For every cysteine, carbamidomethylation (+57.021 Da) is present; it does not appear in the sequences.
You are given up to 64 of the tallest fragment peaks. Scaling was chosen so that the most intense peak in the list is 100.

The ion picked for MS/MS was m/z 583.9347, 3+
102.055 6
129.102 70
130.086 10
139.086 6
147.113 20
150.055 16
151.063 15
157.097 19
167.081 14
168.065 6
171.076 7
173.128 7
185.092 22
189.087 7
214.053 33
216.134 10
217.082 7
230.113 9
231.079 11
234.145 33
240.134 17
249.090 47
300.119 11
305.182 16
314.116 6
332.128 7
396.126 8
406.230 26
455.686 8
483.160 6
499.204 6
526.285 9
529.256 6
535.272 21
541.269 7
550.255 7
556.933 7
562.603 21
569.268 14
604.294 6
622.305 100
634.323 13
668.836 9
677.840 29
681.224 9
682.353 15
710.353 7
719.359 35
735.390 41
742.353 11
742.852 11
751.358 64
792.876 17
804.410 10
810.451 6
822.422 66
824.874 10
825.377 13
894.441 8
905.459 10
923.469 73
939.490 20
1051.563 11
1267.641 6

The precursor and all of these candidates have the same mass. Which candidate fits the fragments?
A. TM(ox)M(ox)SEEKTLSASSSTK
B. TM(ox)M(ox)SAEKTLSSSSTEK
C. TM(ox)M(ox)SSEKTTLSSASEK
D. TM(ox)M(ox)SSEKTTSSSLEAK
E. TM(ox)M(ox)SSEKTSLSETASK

E (TM(ox)M(ox)SSEKTSLSETASK).

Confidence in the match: high
Annotation: 102.055 -> imm(E); 129.102 -> y1-H2O; 130.086 -> y1-NH3; 147.113 -> y1; 171.076 -> TS-H2O internal; 185.092 -> b2-CH4SO; 189.087 -> TS internal; 216.134 -> y2-H2O; 217.082 -> SE internal; 231.079 -> b2-H2O; 234.145 -> y2; 249.090 -> b2; 305.182 -> y3; 332.128 -> b3-CH4SO; 396.126 -> b3; 406.230 -> y4; 455.686 -> b8-H2O++; 483.160 -> b4; 499.204 -> b9-H2O++; 526.285 -> y10++; 535.272 -> y5; 550.255 -> y15+++; 562.603 -> p-CH4SO+++; 604.294 -> y6-H2O; 622.305 -> y6; 634.323 -> y12++; 668.836 -> y13-H2O++; 677.840 -> y13++; 681.224 -> b6-H2O; 719.359 -> y14-CH4SO++; 735.390 -> y7; 742.353 -> y14-H2O++; 742.852 -> y14-H2O++ isotope; 751.358 -> y14++; 792.876 -> y15-CH4SO++; 804.410 -> y8-H2O; 822.422 -> y8; 824.874 -> y15++; 825.377 -> y15++ isotope; 905.459 -> y9-H2O; 923.469 -> y9; 1051.563 -> y10; 1267.641 -> y12